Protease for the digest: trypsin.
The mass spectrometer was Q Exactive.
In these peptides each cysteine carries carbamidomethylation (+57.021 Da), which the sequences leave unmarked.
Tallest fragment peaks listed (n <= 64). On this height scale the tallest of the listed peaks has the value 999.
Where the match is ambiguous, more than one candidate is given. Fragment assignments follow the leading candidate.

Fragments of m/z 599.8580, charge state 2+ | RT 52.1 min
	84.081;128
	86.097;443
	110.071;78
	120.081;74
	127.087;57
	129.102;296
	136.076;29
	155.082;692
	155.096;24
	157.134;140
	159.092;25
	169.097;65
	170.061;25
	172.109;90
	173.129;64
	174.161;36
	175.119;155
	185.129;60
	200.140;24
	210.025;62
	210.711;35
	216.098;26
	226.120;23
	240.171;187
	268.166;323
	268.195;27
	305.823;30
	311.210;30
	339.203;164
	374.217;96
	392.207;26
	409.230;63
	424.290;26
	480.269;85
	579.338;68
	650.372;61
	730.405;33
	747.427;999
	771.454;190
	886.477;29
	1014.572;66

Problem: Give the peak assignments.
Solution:
175.119 y1 +R
409.230 y3 +PH
480.269 y4 +A
579.338 y5 +V
650.372 y6 +A
747.427 y7 +P
374.217 y7^2+
185.129 b2 +AL
339.203 b4 +PG
392.207 y3-NH3
730.405 y7-NH3
157.134 a2
311.210 a4
127.087 int. PG-CO
155.082 int. PG
169.097 int. PA
268.166 int. LPG
86.097 immonium L/I
110.071 immonium H

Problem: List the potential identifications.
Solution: {"ALPGIPAVAPHR": "99%"}

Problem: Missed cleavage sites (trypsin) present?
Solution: No missed cleavages.

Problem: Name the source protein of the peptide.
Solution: Ribosomal protein L34, putative (BN1205_068510, B9PMZ3), residues 50 to 61.

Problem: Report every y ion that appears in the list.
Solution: y1, y3, y4, y5, y6 and y7.

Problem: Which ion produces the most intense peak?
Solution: m/z 747.427: y7, the last 7 residues (PAVAPHR), charge 1+.